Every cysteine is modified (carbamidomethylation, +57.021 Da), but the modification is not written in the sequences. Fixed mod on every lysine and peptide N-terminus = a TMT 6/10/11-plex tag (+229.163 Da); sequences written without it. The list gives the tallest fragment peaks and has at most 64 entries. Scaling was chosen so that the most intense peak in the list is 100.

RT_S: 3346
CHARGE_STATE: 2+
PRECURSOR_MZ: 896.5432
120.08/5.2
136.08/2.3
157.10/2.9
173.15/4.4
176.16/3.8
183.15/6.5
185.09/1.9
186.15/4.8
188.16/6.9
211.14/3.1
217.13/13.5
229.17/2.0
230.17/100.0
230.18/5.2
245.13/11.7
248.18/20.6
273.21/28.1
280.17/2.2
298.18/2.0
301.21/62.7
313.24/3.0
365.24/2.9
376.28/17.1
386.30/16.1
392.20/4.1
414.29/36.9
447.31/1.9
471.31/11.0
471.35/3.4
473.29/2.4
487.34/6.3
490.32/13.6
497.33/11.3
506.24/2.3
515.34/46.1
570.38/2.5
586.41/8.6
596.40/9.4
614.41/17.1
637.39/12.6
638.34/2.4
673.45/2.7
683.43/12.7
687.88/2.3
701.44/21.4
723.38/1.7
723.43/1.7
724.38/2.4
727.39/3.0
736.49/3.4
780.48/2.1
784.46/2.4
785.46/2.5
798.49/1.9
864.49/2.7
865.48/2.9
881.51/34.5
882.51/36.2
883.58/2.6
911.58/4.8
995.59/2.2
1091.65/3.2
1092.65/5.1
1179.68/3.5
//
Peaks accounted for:
376.28 → y1 +K
490.32 → y2 +N
637.39 → y3 +F
784.46 → y4 +F
881.51 → y5 +P
1091.65 → y7 +PI
301.21 → b1 +A
414.29 → b2 +I
515.34 → b3 +T
614.41 → b4 +V
701.44 → b5 +S
798.49 → b6 +P
911.58 → b7 +I
473.29 → y2-NH3
864.49 → y5-NH3
497.33 → b3-H2O
596.40 → b4-H2O
683.43 → b5-H2O
780.48 → b6-H2O
273.21 → a1
386.30 → a2
487.34 → a3
586.41 → a4
673.45 → a5
883.58 → a7
157.10 → int(SP-CO)
183.15 → int(PI-CO)
185.09 → int(SP)
211.14 → int(PI)
217.13 → int(PF-CO)
245.13 → int(PF)
280.17 → int(SPI-H2O)
298.18 → int(SPI)
392.20 → int(PFF)
506.24 → int(PFFN)
120.08 → imm. F
230.17 → intact tag
865.48 → y5-NH3 isotope
882.51 → y5 isotope
Peptide call: AITVSPIPFFNK (confidence 99%)
Modifications: only the fixed ones
Calculated mass: 1791.0700 Da
Source protein: Auxilin (Dnajc6, A0A8I6AMT9)
Position in protein: 290-301
Taxon: Rattus norvegicus
Precursor neutral mass: 1791.072 Da
Order not fixed by the main ion series: none

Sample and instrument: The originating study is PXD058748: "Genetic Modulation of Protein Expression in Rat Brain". Taxonomy: Rattus norvegicus. Sample conditions: material: whole brain. Proteolysis: trypsin. Spectra were acquired by HCD fragmentation; the instrument was Orbitrap Fusion.